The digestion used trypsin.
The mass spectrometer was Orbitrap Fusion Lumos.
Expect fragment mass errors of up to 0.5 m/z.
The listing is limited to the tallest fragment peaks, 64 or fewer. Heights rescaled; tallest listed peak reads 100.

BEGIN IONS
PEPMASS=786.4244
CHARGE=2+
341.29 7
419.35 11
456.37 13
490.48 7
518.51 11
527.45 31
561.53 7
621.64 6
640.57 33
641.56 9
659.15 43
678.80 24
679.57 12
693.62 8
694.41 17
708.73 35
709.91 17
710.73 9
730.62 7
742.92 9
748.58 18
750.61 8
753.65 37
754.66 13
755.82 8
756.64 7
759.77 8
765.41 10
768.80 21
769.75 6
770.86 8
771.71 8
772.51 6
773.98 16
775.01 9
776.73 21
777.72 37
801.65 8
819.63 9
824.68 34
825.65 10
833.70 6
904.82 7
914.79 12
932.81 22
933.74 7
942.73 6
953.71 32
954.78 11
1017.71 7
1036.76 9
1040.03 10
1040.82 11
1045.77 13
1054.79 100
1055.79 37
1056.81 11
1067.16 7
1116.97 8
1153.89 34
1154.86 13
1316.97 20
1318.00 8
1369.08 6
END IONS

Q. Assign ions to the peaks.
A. 341.29 = y(3) | 456.37 = y(4) | 527.45 = y(5) | 640.57 = y(6) | 753.65 = y(7) | 824.68 = y(8) | 953.71 = y(9) | 1054.79 = y(10) | 1153.89 = y(11) | 1316.97 = y(12) | 659.15 = y(12) 2+ | 708.73 = y(13) 2+ | 419.35 = b(4) | 518.51 = b(5) | 748.58 = b(7) | 819.63 = b(8) | 932.81 = b(9) | 1045.77 = b(10) | 1116.97 = b(11) | 1369.08 = b(13) | 1036.76 = y(10)-H2O | 730.62 = b(7)-H2O | 801.65 = b(8)-H2O | 914.79 = b(9)-H2O | 490.48 = a(5) | 904.82 = a(9) | 1017.71 = a(10) | 777.72 = p-H2O 2+ | 641.56 = y(6) isotope | 754.66 = y(7) isotope | 825.65 = y(8) isotope | 933.74 = b(9) isotope | 954.78 = y(9) isotope | 1055.79 = y(10) isotope | 1154.86 = y(11) isotope | 1318.00 = y(12) isotope

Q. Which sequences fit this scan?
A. GVVYVTEALLADHGK
Match confidence: almost certain
Other possibilities: none found